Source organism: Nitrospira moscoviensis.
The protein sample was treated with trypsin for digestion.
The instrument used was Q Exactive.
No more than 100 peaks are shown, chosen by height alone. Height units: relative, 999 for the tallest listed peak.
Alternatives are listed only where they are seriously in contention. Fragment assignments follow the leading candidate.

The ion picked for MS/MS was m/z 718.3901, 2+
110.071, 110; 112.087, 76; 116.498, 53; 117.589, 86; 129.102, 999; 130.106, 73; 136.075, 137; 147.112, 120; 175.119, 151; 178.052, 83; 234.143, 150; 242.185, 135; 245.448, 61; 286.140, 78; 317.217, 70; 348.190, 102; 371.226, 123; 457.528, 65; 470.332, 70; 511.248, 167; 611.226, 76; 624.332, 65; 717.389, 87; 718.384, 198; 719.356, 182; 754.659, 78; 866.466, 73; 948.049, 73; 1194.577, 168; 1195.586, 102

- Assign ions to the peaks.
  147.112 = y1 | 234.143 = y2 | 348.190 = y3 | 511.248 = y4 | 624.332 = y5 | 242.185 = b2 | 371.226 = b3 | 129.102 = y1-H2O | 718.384 = precursor(2+) | 136.075 = imm Y | 130.106 = y1-H2O M+1

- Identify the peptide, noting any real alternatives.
  LKEAQELLYNSK [99%]

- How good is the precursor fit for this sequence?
  m/z calculated: 718.3932. Resulting error: -4.3 ppm.

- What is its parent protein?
  HlyC/CorC family transporter (NITMOv2_2300, A0A0K2GCM9), residues 218 to 229.

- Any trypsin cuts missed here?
  1, after K2.